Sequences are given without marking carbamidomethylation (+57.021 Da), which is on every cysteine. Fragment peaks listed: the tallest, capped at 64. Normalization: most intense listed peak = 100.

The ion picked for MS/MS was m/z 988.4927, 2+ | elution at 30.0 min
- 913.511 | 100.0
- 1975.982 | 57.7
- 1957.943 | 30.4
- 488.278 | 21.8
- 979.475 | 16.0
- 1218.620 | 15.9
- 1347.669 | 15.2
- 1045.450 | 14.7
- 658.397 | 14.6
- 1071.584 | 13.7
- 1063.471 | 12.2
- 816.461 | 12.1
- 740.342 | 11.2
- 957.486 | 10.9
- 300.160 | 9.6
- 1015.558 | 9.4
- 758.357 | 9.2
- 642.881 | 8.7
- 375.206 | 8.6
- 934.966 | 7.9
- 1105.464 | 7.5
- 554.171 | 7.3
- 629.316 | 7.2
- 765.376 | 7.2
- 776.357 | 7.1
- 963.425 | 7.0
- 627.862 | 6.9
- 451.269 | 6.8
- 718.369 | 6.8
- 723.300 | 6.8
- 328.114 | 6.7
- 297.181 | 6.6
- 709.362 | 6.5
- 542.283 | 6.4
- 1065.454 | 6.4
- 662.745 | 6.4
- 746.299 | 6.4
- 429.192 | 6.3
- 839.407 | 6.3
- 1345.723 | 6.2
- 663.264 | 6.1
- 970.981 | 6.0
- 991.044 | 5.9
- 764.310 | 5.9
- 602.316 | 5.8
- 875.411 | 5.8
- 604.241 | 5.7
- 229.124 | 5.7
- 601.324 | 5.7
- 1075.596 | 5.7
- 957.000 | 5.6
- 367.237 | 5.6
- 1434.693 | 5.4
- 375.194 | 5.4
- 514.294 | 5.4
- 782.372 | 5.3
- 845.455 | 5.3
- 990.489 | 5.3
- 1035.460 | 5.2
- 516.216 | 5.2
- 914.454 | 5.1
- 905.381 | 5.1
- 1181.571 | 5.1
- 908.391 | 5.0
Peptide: VAELESEM[Oxidation]GTPSAAVLAER (99%)
Modified residues: oxidation on M8
Elemental formula: C82H138N22O32S
Theoretical neutral mass: 1974.9568 Da
Mass error: +7.1 ppm
Share of listed intensity explained: 55%
Backbone bonds with an ion: 11 of 18
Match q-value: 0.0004
Protein: RanBP2-type domain-containing protein (CHLRE_01g034380v5, A0A2K3E711)
Protein positions: 239-257
Species: Chlamydomonas reinhardtii
Precursor neutral mass: 1974.971 Da
Labelled peaks:
- 375.19: y3+
- 488.28: y4+
- 658.40: y6+
- 816.46: y8+
- 913.51: y9+
- 1071.58: y11+
- 1218.62: y12+
- 1347.67: y13+
- 1434.69: y14+
- 782.37: y15++
- 300.16: b3+
- 542.28: b5+
- 629.32: b6+
- 758.36: b7+
- 905.38: b8+
- 1063.47: b10+
- 740.34: b7-H2O+
- 1045.45: b10-H2O+
- 601.32: a6+
- 979.48: parent-H2O++
- 1975.98: parent+

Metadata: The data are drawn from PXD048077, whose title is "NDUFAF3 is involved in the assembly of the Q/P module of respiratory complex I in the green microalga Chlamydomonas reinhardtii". Species of origin: Chlamydomonas reinhardtii. The sample: material: purified mitochondria; extract: immunoprecipitation eluate. enzyme=trypsin. What were the spectra measured on? Q Exactive.